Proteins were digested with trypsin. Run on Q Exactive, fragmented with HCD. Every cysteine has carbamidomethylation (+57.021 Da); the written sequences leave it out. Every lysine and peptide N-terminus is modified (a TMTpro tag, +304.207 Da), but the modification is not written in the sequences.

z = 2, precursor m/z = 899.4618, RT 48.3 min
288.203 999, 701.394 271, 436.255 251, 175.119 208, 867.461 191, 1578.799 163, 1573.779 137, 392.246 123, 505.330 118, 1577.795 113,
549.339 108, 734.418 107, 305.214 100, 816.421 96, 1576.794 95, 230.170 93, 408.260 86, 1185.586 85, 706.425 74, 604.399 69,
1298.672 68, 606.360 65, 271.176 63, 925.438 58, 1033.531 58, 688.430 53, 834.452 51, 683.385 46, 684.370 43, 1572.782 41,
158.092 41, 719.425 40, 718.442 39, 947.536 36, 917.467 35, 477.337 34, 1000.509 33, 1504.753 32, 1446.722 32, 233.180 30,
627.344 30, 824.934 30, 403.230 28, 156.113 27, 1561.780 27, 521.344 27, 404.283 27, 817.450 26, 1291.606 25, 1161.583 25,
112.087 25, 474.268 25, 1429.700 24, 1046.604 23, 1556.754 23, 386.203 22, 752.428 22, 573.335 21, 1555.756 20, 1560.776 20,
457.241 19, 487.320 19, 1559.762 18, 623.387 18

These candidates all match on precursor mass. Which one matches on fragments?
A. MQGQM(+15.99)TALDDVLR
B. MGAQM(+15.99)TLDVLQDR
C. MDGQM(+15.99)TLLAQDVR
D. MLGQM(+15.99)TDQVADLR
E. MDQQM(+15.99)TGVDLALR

Answer D: MLGQM(+15.99)TDQVADLR.

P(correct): 99%
Annotation: 175.119 y1 | 288.203 y2 | 403.230 y3 | 474.268 y4 | 573.335 y5 | 701.394 y6 | 816.421 y7 | 917.467 y8 | 436.255 b1 | 549.339 b2 | 606.360 b3 | 734.418 b4 | 158.092 y1-17 | 271.176 y2-17 | 386.203 y3-17 | 457.241 y4-17 | 683.385 y6-18 | 684.370 y6-17 | 1000.509 y9-64 | 1185.586 y11-64 | 1298.672 y12-64 | 1033.531 b7-64 | 1161.583 b8-64 | 1446.722 b11-64 | 408.260 a1 | 521.344 a2 | 706.425 a4 | 867.461 prec-64^2 | 112.087 imm(R-17) | 305.214 tag ion
Looks chimeric with: VTEAEIVPM(+15.99)GK/2 at m/z 899.52, with 505.330 b2 | 752.428 y4 | 834.452 b5 | 947.536 b6 | 1046.604 b7